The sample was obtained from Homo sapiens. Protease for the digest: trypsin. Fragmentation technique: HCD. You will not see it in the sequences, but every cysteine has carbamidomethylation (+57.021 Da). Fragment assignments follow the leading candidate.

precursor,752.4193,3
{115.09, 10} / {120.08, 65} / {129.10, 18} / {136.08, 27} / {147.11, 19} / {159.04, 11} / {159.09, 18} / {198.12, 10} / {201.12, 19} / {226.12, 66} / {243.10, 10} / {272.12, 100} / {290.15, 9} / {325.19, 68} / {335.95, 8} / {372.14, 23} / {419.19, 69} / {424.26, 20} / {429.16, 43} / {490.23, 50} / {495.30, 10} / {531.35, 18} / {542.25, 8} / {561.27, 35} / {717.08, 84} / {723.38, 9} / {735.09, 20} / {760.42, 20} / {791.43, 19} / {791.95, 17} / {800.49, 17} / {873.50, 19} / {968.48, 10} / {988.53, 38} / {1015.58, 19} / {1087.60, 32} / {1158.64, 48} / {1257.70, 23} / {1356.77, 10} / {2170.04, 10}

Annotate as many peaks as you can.
| m/z | ion |
|---|---|
| 147.11 | y1 |
| 531.35 | y5 |
| 760.42 | y7 |
| 873.50 | y8 |
| 988.53 | y9 |
| 1087.60 | y10 |
| 1158.64 | y11 |
| 1257.70 | y12 |
| 1356.77 | y13 |
| 791.43 | y15^2 |
| 159.04 | b1 |
| 272.12 | b2 |
| 419.19 | b3 |
| 490.23 | b4 |
| 561.27 | b5 |
| 129.10 | y1-H2O |
| 201.12 | y4-NH3^2 |
| 198.12 | int(PQ-CO) |
| 226.12 | int(PQ) |
| 290.15 | int(FAA) |
| 325.19 | int(PQV) |
| 424.26 | int(PQVV) |
| 495.30 | int(PQVVA) |
| 120.08 | F immonium |

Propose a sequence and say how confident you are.
(carb)-DLFAALPQVVAVDINDLGTIK
Certainty: firm, 99%

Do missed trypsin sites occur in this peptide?
None.

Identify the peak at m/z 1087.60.
The peak at m/z 1087.60 is y10: the last 10 residues (VDINDLGTIK), charge 1+.